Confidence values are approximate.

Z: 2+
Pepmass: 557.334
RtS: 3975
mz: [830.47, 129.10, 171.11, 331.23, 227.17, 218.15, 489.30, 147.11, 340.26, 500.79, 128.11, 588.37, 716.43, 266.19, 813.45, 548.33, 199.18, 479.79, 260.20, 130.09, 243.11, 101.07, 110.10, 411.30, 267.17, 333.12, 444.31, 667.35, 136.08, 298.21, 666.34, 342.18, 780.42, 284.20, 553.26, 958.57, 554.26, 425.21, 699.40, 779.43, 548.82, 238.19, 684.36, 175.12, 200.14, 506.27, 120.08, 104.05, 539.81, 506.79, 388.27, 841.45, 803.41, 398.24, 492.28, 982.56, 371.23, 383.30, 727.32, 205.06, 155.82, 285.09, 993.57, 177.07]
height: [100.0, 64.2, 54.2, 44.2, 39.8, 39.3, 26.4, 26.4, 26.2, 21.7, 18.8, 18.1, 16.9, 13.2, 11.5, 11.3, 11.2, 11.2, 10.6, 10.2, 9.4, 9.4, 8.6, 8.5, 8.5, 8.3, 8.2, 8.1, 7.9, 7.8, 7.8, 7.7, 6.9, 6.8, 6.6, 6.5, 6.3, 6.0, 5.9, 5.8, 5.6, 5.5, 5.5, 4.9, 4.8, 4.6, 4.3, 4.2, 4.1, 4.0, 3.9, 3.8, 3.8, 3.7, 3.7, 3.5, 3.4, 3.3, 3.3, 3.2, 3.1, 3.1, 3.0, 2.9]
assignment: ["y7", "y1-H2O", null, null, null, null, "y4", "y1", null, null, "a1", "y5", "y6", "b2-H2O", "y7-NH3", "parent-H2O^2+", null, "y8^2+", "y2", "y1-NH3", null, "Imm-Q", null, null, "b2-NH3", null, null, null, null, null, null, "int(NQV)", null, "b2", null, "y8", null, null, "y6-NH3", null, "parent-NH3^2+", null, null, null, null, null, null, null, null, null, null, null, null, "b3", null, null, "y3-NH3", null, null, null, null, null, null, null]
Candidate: (+42.01)-LKNQVTQLK
Probability: 99%
Monoisotopic mass: 1112.6554 Da
Bond coverage: 7 of 8
Observed mass: 1112.653 Da
Order taken from the database: T6-Q7

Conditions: The sample is from Homo sapiens. Peptides were produced with trypsin as the protease. Fragmentation by HCD.